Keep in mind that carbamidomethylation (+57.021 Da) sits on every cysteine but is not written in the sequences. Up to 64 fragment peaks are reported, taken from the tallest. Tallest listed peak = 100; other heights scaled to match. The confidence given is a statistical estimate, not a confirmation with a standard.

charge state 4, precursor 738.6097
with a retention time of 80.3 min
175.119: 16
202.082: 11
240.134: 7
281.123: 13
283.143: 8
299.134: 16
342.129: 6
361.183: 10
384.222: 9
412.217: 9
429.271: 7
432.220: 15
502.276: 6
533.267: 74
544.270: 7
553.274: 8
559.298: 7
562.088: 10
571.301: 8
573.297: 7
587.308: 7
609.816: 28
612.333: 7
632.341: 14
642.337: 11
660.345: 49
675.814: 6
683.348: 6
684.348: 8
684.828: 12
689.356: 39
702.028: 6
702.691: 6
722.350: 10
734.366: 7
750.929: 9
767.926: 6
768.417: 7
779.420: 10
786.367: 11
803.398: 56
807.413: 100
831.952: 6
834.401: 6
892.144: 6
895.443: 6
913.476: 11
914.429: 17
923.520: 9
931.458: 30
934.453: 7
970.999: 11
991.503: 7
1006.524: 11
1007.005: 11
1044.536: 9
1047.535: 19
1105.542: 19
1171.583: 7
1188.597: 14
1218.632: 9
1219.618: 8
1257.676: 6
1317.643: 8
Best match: [+42.0106]-M[+15.9949]HPALSAFPSNIFYEGSLQNGVTAADR [strong, 90%]
Calculated monoisotopic mass: 2950.3920 Da; Precursor mass error: +6.0 ppm; Share of listed intensity explained: 40%; Bonds covered: 11 of 26; Taxon: Homo sapiens; Neutral mass: 2950.410 Da; Residues whose order the peaks leave open: M1-Y14, G16-S17, A25-D26
Fragment matches:
533.267	y5
803.398	y8
689.356	y7
931.458	y9
914.429	y9-NH3
299.134	internal PSN
175.119	y1
432.220	y4
1188.597	y12
632.341	y6
281.123	internal PSN-H2O
786.367	y8-NH3
722.350	internal PSNIFY
361.183	y3
412.217	internal PSNI
1044.536	y10
1317.643	y13

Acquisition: The analysed material came from Homo sapiens. Experimental condition: strain: NB4; material: cells; medium: RPMI-1640; method: label-free nanoLC-MS/MS, Q Exactive, Top10 HCD. The digesting enzyme was trypsin. The spectra were recorded with HCD fragmentation.